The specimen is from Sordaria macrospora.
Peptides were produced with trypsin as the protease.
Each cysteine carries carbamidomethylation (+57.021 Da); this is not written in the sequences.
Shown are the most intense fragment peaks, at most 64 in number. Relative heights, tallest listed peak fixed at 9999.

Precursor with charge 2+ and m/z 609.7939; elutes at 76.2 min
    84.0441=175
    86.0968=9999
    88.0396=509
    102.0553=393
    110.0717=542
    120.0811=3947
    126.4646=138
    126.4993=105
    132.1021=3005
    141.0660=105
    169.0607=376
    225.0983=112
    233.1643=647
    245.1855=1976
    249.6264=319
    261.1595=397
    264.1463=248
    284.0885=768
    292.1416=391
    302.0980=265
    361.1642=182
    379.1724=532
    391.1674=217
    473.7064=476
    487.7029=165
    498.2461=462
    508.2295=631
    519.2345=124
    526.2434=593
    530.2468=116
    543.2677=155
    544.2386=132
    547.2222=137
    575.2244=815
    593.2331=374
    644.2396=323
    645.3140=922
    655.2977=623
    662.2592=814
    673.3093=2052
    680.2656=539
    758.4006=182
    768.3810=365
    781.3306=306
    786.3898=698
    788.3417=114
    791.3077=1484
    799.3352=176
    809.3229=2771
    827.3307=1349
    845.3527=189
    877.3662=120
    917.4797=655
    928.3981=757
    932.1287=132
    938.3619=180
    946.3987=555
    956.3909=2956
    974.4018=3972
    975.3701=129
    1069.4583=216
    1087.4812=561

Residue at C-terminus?
Leucine or isoleucine, i.e. L/I.

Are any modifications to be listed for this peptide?
No, nothing to report.

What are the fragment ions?
- imm E-H2O, 84.0441
- imm L/I, 86.0968
- imm D, 88.0396
- a1, 102.0553
- imm H, 110.0717
- imm F, 120.0811
- y1, 132.1021
- b2-H2O, 169.0607
- int. HS, 225.0983
- int. FL-CO, 233.1643
- y2, 245.1855
- int. FL, 261.1595
- b3-H2O, 284.0885
- int. PGH, 292.1416
- b3, 302.0980
- int. PGHS, 379.1724
- b9²⁺, 487.7029
- int. HSFF, 519.2345
- int. PGHSF, 526.2434
- b10²⁺, 544.2386
- b6-H2O, 575.2244
- b6, 593.2331
- b7-H2O, 662.2592
- int. PGHSFF, 673.3093
- b7, 680.2656
- a8, 799.3352
- b8-H2O, 809.3229
- b8, 827.3307
- y8, 917.4797
- a9, 946.3987
- b9-H2O, 956.3909
- b9, 974.4018
- b10-H2O, 1069.4583
- b10, 1087.4812

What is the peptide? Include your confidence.
* EGDPGHSFFLL (99%)

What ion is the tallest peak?
m/z 86.0968 is due to imm L/I, that is, the immonium ion of leucine or isoleucine.

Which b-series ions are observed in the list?
b3, b6, b7, b8, b9 and b10.

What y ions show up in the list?
y1, y2 and y8.